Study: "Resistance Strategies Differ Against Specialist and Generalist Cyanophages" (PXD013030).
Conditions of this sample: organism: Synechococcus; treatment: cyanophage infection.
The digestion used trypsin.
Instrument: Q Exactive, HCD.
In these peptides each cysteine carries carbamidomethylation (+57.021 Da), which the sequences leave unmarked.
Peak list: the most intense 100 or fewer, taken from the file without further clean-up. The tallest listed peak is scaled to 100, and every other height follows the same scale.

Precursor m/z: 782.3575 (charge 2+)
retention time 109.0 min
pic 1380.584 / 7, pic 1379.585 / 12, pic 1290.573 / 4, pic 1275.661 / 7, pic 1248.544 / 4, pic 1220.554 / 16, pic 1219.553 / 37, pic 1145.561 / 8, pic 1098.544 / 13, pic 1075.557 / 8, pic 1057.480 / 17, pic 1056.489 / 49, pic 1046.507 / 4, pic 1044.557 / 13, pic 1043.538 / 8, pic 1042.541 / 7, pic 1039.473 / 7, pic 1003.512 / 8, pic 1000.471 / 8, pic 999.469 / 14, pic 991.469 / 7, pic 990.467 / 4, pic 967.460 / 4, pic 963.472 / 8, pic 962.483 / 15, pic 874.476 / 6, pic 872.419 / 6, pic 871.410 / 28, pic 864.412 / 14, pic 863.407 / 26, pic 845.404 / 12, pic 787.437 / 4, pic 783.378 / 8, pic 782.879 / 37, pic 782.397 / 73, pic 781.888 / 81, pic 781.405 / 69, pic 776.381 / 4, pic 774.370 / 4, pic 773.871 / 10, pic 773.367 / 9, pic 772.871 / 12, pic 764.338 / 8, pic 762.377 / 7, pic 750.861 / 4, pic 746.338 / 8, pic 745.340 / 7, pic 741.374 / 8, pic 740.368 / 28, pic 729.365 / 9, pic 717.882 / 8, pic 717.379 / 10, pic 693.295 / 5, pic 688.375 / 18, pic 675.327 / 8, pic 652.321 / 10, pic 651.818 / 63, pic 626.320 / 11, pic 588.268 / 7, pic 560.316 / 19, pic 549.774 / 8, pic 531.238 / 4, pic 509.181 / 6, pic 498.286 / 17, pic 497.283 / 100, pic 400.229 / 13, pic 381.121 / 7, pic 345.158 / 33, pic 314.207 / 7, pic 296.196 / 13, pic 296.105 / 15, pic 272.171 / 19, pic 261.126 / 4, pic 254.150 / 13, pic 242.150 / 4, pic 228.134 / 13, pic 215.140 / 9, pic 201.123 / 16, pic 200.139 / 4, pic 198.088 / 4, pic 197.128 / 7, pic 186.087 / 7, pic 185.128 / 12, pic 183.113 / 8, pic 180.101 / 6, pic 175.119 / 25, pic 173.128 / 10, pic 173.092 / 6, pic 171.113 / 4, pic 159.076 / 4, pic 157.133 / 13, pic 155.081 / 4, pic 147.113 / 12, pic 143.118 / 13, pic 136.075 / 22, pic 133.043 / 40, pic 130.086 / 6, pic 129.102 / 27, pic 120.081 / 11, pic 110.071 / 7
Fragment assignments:
immonium C(cam) 133.043
immonium Y 136.075
a2 157.133
y1 175.119
b2 185.128
b3 345.158
int CYG 381.121
y4 400.229
y5 497.283
y5 13C 498.286
int CYGQ 509.181
y6 626.320
b6 693.295
y7 740.368
y7 13C 741.374
y8 871.410
y8 13C 872.419
y9 999.469
y9 13C 1000.471
y10-NH3 1039.473
y10 1056.489
y11 1219.553
y11 13C 1220.554
y12 1379.585
y12 13C 1380.584
Best candidate: ALCYGQMNEPPGAR
Match probability: 99%
Molecular formula: C65H102N20O21S2
Calculated monoisotopic mass: 1562.6970 Da
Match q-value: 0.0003
Neutral mass: 1562.700 Da
Peptide ends: one end was not made by the enzyme
Order not shown by the fragments: A1-L2, P11-A13